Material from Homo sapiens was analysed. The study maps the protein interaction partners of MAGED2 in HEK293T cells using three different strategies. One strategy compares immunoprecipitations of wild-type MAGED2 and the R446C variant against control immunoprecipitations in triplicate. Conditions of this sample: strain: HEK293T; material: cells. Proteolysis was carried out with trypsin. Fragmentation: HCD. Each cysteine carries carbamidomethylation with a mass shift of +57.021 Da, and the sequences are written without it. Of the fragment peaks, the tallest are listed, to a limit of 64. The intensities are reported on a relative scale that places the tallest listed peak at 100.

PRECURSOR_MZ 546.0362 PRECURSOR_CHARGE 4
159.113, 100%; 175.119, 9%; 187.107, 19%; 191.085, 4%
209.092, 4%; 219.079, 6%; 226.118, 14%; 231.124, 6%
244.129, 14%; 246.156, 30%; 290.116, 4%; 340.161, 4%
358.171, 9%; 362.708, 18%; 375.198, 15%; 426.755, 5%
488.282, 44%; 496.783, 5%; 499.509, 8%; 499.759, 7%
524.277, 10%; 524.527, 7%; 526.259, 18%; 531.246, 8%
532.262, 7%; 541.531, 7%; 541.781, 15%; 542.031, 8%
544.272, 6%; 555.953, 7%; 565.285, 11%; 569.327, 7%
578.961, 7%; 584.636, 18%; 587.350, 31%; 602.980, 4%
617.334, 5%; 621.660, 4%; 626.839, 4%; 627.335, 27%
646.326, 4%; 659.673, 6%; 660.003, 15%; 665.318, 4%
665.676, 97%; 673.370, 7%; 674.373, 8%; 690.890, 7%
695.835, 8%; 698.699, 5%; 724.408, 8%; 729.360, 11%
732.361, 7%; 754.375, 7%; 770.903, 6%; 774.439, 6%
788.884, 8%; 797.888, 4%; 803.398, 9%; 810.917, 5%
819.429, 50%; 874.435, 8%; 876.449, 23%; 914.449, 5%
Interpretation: SVDKNPCKDREKHVLEAR
How sure: 99%
Mods: only the fixed ones
Error: +1.7 ppm
From protein: E3 ubiquitin-protein ligase RBBP6 (RBBP6, Q7Z6E9)
Protein positions: 1560-1577
Species: Homo sapiens
Neutral mass: 2180.116 Da
Residues the ladder does not order: R10-E11
What each peak is: 159.113 a2, 175.119 y1, 187.107 b2, 244.129 int DK, 246.156 y2, 358.171 y3-NH3, 362.708 y6++, 375.198 y3, 426.755 y7++, 488.282 y4, 499.509 y16++++, 499.759 y16++++ iso1, 524.277 y17++++, 524.527 y17++++ iso1, 526.259 b5-H2O, 532.262 b13+++, 541.531 prec-H2O++++, 541.781 prec-NH3++++, 542.031 prec-NH3++++ iso1, 544.272 b5, 565.285 b14+++, 569.327 y9++, 584.636 y14+++, 587.350 y5, 602.980 b15+++, 626.839 y10++, 627.335 y15+++, 665.318 b11++, 665.676 y16+++, 690.890 y11++, 698.699 y17+++, 724.408 y6, 729.360 b12++, 770.903 y12++, 788.884 b13-H2O++, 797.888 b13++, 810.917 y13-NH3++, 819.429 y13++, 876.449 y14++